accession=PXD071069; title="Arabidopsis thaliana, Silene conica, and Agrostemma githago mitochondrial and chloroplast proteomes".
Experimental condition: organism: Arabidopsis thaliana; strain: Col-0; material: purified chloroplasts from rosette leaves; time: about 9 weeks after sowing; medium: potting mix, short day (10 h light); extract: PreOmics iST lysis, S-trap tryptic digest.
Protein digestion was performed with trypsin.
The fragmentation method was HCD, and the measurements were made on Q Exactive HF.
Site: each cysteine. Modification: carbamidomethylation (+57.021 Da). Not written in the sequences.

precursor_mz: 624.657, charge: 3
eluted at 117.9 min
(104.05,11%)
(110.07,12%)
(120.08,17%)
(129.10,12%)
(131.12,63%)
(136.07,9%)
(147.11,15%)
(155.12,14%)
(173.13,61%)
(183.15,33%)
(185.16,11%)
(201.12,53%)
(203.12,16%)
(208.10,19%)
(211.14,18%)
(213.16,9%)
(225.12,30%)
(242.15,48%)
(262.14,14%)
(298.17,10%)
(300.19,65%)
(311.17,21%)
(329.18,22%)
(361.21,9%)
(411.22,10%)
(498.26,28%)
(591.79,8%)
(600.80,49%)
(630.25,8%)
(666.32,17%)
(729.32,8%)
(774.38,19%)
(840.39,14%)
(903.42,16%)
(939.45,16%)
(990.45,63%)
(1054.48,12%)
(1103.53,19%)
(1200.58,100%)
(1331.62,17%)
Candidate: LQSIVMPLSEFEHVDK - 0.99
Modifications: none; Calculated mass: 1870.9499 Da; Intensity explained: 81%; Order taken from the database: L1-Q2, I4-V5, F11-E12
Assigned peaks:
* 1200.58 = y(10)
* 300.19 = SIV internal
* 990.45 = y(8)
* 173.13 = SI-28 internal
* 201.12 = SI internal
* 600.80 = y(10)(2+)
* 242.15 = b(2)
* 183.15 = PL-28 internal
* 225.12 = b(2)-17
* 498.26 = y(4)
* 329.18 = b(3)
* 311.17 = b(3)-18
* 774.38 = y(6)
* 1103.53 = y(9)
* 211.14 = PL internal
* 1331.62 = y(11)
* 120.08 = immonium F
* 666.32 = y(11)(2+)
* 903.42 = y(7)
* 147.11 = y(1)
* 262.14 = y(2)
* 129.10 = y(1)-18
* 110.07 = immonium H
* 185.16 = IV-28 internal
* 104.05 = immonium M
* 298.17 = PLS internal
* 213.16 = IV internal
* 361.21 = y(3)
* 591.79 = y(10)-18(2+)